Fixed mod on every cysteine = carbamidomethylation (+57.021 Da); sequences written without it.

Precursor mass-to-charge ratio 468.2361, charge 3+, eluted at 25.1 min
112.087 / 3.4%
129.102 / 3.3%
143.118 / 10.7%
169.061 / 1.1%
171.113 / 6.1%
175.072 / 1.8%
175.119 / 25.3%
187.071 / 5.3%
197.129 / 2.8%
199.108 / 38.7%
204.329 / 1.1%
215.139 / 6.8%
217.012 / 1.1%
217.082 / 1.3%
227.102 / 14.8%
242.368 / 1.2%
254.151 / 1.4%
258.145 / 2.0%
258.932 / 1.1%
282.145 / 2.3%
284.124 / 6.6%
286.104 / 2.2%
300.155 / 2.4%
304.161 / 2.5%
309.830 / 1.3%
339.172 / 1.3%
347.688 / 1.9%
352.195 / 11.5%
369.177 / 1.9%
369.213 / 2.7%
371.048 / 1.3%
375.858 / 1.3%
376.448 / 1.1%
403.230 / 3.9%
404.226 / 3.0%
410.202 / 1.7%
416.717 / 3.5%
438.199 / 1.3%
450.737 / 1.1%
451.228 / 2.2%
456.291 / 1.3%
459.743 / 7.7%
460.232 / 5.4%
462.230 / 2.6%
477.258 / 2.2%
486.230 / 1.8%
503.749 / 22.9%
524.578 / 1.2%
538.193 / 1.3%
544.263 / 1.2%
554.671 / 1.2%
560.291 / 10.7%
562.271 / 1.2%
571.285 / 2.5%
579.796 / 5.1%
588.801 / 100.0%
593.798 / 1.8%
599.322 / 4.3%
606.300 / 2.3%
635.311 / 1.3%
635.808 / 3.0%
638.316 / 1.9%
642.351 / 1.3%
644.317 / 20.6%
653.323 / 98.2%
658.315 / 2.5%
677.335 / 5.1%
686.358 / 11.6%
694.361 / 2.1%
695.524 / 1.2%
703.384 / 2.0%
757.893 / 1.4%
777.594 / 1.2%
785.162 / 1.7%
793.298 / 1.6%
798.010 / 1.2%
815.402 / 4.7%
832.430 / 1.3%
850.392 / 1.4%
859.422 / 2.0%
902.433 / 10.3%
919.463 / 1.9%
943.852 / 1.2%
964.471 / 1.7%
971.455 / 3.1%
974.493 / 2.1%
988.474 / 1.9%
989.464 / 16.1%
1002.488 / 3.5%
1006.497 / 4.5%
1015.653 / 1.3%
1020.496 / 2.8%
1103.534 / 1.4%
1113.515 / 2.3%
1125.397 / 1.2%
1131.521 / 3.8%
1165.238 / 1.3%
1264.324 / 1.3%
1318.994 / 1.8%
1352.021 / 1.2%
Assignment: PEGLSSESGRVER
Match confidence: confident
Molecular formula: C56H95N19O23
Theoretical neutral mass: 1401.6848 Da
Precursor mass error: +1.2 ppm
Matched intensity: 79%
Protein: Microtubule-associated protein 1A (MAP1A, P78559)
Species: Homo sapiens
Residues whose order the peaks leave open: S8-R10
Interpreted peaks:
588.801 → y(11)++
653.323 → y(12)++
199.108 → a(2)
175.119 → y(1)
503.749 → y(9)++
644.317 → y(12)-H2O++
989.464 → y(9)-NH3
227.102 → b(2)
686.358 → y(6)-NH3
352.195 → y(6)++
143.118 → int. GL-CO
560.291 → y(10)++
902.433 → y(8)-NH3
284.124 → b(3)
171.113 → int. GL
460.232 → y(8)++
187.071 → int. EG
579.796 → y(11)-H2O++
815.402 → y(7)-NH3
1006.497 → y(9)
599.322 → y(5)-NH3
403.230 → y(3)
416.717 → y(7)++
112.087 → imm(R-NH3)
462.230 → parent-H2O+++
304.161 → y(2)
300.155 → int. EGL
282.145 → int. EGL-H2O
451.228 → y(8)-H2O++
258.145 → int. GLS
703.384 → y(6)
919.463 → y(8)
988.474 → y(9)-H2O
175.072 → int. SS
832.430 → y(7)
217.082 → int. SE
169.061 → int. EG-H2O

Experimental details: The material is from Homo sapiens. Recorded for this sample: clinical group: histologically normal; time: adult; material: frontal cortex; extract: basic reversed-phase peptide fractionation; method: basic reversed-phase fractionation, LTQ Orbitrap Elite; fraction: 04. Acquired with HCD fragmentation.